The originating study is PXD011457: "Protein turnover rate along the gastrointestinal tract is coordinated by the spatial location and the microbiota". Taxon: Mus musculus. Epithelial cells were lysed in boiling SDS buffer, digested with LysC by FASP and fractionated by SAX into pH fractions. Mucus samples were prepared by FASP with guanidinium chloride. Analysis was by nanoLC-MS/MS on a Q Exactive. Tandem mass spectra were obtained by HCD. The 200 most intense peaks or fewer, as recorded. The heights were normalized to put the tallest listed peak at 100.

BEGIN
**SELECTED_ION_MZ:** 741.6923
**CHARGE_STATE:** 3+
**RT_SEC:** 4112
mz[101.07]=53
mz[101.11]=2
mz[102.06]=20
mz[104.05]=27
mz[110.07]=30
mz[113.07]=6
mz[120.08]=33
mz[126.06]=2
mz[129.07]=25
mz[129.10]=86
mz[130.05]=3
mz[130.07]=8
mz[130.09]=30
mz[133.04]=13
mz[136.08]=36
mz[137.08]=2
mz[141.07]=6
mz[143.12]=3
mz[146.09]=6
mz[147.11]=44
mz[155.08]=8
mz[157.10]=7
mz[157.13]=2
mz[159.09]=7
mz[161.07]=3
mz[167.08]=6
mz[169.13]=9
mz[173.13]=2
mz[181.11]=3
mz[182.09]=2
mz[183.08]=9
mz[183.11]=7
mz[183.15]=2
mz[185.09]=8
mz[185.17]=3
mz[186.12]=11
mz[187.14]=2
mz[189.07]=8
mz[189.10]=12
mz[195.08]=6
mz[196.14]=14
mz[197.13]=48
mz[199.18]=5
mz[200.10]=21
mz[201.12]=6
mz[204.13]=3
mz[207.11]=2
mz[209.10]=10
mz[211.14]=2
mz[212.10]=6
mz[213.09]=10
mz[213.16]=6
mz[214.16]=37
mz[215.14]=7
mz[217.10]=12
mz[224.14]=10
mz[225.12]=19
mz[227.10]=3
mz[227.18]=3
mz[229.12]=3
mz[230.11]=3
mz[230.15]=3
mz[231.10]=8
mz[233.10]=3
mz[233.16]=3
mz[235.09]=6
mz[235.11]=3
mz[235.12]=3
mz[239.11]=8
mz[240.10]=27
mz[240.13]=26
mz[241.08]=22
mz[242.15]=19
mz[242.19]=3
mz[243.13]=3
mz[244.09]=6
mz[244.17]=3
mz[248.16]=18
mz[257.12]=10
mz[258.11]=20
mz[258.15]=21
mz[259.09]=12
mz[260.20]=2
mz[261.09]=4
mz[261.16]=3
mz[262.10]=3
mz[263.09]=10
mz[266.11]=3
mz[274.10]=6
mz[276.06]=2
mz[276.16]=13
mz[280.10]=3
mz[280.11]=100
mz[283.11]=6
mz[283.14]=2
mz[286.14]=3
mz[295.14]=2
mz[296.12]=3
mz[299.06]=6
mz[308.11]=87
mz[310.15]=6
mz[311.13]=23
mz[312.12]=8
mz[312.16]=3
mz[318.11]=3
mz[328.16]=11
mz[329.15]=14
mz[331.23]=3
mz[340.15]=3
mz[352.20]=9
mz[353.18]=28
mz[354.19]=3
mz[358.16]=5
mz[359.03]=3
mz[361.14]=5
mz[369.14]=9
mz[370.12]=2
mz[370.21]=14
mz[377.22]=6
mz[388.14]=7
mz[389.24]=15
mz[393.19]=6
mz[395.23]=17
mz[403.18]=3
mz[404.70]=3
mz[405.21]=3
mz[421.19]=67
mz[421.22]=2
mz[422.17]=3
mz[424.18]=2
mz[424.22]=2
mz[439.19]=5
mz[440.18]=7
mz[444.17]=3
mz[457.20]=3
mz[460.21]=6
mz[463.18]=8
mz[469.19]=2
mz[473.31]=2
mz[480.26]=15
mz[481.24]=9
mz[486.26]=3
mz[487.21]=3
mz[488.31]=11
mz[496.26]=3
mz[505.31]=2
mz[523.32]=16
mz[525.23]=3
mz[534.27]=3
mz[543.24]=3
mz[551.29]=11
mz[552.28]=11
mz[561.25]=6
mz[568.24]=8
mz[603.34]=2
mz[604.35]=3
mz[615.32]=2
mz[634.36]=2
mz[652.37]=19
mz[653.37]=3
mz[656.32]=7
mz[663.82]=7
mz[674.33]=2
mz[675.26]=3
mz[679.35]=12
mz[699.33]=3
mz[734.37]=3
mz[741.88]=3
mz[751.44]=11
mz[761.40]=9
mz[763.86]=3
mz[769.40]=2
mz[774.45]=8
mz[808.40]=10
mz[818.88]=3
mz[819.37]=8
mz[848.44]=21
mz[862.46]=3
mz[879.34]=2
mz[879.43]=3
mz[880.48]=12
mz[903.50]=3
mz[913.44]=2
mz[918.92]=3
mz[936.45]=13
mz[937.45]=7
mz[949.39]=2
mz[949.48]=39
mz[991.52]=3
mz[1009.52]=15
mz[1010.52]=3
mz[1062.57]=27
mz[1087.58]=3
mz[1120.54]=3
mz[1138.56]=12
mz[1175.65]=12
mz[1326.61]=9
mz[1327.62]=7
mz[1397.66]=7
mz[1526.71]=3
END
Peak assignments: 101.07 a1 | 101.11 immonium K | 102.06 immonium E | 104.05 immonium M | 120.08 immonium F | 129.10 y1-H2O | 130.09 y1-NH3 | 147.11 y1 | 214.16 a2 | 224.14 b2-H2O | 225.12 b2-NH3 | 230.15 y2-H2O | 240.10 int. EAG-H2O | 242.15 b2 | 248.16 y2 | 258.11 int. EAG | 311.13 int. AQE-H2O | 318.11 int. GME | 328.16 int. QQA | 329.15 int. AQE | 340.15 int. EEV-H2O | 352.20 b3-H2O | 353.18 b3-NH3 | 354.19 b3-NH3 isotope | 358.16 int. EEV | 370.12 int. EEE-H2O | 370.21 b3 | 377.22 y3-H2O | 388.14 int. EEE | 395.23 y3 | 405.21 int. EKF | 457.20 int. QAQE | 480.26 b4-H2O | 481.24 b4-NH3 | 486.26 int. EVEK | 487.21 int. EEEV | 496.26 y8-H2O²⁺ | 505.31 y4-H2O | 523.32 y4 | 551.29 b5-H2O | 552.28 b5-NH3 | 634.36 y5-H2O | 652.37 y5 | 653.37 y5 isotope | 663.82 y11²⁺ | 679.35 b6-H2O | 699.33 y12²⁺ | 751.44 y6 | 763.86 y13²⁺ | 808.40 b7-H2O | 818.88 y14-H2O²⁺ | 819.37 y14-NH3²⁺ | 862.46 y7-H2O | 879.43 b8-H2O | 880.48 y7 | 918.92 y16-NH3²⁺ | 936.45 b9-H2O | 991.52 y8-H2O | 1009.52 y8 | 1010.52 y8 isotope | 1120.54 y9-H2O | 1138.56 y9 | 1397.66 y12 | 1526.71 y13
Likeliest peptide: QLQQAQEAGMEEEVEKFTK
How sure: 99%
Calculated mass: 2222.0525 Da | Precursor mass error: +1.1 ppm | Intensity explained: 41% | Protein match: Flap endonuclease 1 (Fen1, P39749) | Measured neutral mass: 2222.055 Da